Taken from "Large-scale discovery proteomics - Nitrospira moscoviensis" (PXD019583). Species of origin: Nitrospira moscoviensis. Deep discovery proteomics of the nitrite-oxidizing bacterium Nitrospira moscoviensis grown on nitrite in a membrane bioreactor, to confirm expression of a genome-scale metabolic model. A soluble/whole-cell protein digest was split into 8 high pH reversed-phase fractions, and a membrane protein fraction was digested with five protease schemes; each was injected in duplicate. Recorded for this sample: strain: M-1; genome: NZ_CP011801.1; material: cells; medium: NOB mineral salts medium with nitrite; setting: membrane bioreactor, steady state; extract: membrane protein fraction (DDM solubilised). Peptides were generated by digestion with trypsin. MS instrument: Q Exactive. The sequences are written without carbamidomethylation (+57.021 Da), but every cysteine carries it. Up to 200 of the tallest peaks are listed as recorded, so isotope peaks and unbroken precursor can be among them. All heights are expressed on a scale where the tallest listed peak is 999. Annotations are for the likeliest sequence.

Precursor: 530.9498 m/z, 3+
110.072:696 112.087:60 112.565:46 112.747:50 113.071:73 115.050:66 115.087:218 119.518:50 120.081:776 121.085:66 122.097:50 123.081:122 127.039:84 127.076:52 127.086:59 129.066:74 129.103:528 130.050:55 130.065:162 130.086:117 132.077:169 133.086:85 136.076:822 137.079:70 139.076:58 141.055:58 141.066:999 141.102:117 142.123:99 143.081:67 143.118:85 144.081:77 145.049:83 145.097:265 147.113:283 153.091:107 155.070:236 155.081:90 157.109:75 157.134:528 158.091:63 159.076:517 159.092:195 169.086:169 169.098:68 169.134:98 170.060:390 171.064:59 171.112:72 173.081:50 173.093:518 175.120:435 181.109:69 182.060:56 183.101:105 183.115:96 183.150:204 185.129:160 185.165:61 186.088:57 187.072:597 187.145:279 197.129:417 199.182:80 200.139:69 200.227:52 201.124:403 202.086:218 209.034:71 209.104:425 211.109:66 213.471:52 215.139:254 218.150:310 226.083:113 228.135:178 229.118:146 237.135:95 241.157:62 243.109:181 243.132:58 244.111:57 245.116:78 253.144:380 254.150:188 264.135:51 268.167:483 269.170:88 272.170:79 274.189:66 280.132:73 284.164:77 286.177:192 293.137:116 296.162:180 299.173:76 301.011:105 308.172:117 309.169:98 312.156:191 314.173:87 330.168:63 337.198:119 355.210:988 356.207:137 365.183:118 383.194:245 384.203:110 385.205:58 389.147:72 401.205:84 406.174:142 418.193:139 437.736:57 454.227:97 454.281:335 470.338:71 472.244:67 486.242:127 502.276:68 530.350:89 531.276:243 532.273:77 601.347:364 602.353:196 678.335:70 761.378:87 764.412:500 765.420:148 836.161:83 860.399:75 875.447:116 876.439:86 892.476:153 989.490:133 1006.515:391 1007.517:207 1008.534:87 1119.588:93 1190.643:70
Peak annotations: y3 = 355.210; Y immonium = 136.076; F immonium = 120.081; H immonium = 110.072; b2 = 187.072; y1-H2O = 129.103; a2 = 159.076; y6 = 764.412; int LTA-H2O = 268.167; y2-NH3 = 201.124; y8 = 1006.515; y5 = 601.347; y4 = 454.281; y2 = 218.150; y1 = 147.113; b4-H2O = 383.194; y8 M+1 = 1007.517; y5 M+1 = 602.353; int LTA = 286.177; int DLT-H2O = 312.156; y7 = 892.476; y6 M+1 = 765.420; int NQY = 406.174; y8-NH3 = 989.490; y3-H2O = 337.198; int VHA = 308.172; y1-NH3 = 130.086; y7-NH3 = 875.447; int FVH = 384.203; b5-H2O = 454.227; y9 = 1119.588; int LTA-H2O M+1 = 269.170; b4 = 401.205; int AIN = 299.173; Y immonium M+1 = 137.079; y10 = 1190.643; y2-H2O = 200.139; b5 = 472.244; F immonium M+1 = 121.085; int DLT = 330.168; int FVH M+1 = 385.205
Suggested sequence: ADLTAINQYFVHAK, probability 99%
PTMs: none
Chemical formula: C73H111N19O21
Error: +4.6 ppm
Bonds covered: 11 of 13
Source protein: Bacterioferritin (bfrB, A0A0K2G8K8)
Protein's organism: Nitrospira moscoviensis
Termini: one end was not made by the enzyme
Stretches of unproven order: A1-D2, L3-T4